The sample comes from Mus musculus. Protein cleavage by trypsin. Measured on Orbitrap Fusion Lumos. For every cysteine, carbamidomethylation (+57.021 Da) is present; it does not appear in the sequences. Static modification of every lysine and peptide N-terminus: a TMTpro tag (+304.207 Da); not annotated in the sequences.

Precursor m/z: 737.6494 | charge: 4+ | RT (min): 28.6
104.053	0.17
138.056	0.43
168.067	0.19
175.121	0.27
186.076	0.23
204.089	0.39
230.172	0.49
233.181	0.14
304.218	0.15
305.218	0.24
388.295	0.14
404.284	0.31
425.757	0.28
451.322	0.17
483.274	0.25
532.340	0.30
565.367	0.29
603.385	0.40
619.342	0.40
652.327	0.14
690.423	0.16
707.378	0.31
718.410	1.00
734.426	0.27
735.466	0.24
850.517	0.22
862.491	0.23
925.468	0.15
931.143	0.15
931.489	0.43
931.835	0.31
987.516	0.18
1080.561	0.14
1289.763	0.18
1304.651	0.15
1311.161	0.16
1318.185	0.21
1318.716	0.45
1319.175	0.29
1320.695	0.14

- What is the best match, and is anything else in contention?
  * VQAMQISEKEDDDNEKR (99%)

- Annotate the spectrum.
  104.053 immonium M | 175.121 y1 | 304.218 y2^2+ | 305.218 intact tag | 404.284 b1 | 425.757 y4^2+ | 483.274 y5^2+ | 532.340 b2 | 603.385 b3 | 734.426 b4 | 850.517 y4 | 862.491 b5 | 1080.561 y6

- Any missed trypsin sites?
  2, located after K9 and K16.

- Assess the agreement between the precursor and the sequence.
  The error is +5.0 ppm relative to the theoretical m/z of 737.6457.

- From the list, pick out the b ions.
  b1, b2, b3, b4 and b5.

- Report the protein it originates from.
  Protein CDV3 (Cdv3, Q4VAA2), residues 125 to 141.